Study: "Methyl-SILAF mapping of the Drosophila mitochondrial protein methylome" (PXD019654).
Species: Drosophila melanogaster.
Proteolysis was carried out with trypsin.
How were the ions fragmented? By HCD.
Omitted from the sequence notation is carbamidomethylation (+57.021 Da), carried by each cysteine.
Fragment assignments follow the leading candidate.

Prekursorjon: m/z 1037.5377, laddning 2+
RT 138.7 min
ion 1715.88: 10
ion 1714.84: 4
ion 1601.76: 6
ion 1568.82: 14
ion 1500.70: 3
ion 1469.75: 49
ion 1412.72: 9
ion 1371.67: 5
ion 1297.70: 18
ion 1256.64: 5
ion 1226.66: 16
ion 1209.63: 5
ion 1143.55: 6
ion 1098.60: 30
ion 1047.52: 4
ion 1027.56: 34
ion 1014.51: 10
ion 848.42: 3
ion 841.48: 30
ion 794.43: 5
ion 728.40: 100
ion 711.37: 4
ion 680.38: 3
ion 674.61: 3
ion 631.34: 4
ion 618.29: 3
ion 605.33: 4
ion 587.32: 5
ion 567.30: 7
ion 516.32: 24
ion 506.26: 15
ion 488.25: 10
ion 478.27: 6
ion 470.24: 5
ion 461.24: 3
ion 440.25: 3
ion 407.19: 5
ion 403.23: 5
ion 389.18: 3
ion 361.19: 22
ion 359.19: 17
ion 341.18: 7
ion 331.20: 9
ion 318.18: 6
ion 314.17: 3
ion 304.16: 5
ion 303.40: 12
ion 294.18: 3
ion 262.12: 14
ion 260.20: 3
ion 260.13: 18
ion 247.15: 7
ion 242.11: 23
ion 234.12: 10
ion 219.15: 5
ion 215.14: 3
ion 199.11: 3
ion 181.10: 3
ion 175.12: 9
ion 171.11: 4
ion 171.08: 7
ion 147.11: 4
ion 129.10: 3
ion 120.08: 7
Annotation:
y1+ +R 175.12
y2+ +E 304.16
y3+ +V 403.23
y4+ +L 516.32
y5+ +D 631.34
y6+ +P 728.40
y7+ +I 841.48
y8+ +W 1027.56
y9+ +A 1098.60
y10+ +Q 1226.66
y11+ +A 1297.70
y12+ +D 1412.72
y13+ +G 1469.75
y14+ +V 1568.82
y15+ +F 1715.88
b3+ +STA 260.13
b4+ +V 359.19
b5+ +F 506.26
b6+ +V 605.33
b9+ +GDA 848.42
b11+ +QA 1047.52
y6-NH3+ 711.37
y10-NH3+ 1209.63
b2-H2O+ 171.08
b3-H2O+ 242.11
b4-H2O+ 341.18
b5-H2O+ 488.25
b6-H2O+ 587.32
a4+ 331.20
a5+ 478.27
internal AV 171.11
internal VF-CO 219.15
internal VF 247.15
internal AVF 318.18
immonium F 120.08
Call: STAVFVGDAQAWIPDLVER
Probability correct: 0.99
Error: +3.7 ppm | Matched intensity: 76% | Bond coverage: 16 of 18 | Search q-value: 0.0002 | Measured neutral mass: 2073.061 Da